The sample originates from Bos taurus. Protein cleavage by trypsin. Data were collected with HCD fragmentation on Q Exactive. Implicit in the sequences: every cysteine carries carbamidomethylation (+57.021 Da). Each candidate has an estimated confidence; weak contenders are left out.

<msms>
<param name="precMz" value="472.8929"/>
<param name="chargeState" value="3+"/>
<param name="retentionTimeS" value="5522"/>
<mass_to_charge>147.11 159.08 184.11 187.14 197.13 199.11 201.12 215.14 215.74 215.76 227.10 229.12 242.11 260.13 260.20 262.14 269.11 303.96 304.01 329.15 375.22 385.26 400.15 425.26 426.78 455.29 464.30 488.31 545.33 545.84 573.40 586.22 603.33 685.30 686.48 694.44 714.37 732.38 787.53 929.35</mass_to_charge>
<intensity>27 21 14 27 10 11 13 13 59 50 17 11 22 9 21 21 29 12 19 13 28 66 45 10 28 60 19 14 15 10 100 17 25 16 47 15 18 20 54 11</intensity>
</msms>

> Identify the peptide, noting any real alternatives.
MHMWVEDILDK
Confidence: 99%

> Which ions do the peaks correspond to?
147.11 (y1) | 262.14 (y2) | 375.22 (y3) | 488.31 (y4) | 603.33 (y5) | 732.38 (y6) | 269.11 (b2) | 400.15 (b3) | 586.22 (b4) | 685.30 (b5) | 714.37 (y6-H2O)
Probably mixed in: GTTITLVLK, 2+, precursor 473.30. Ions: 159.08 (b2) | 260.13 (b3) | 260.20 (y2) | 573.40 (y5) | 686.48 (y6) | 787.53 (y7)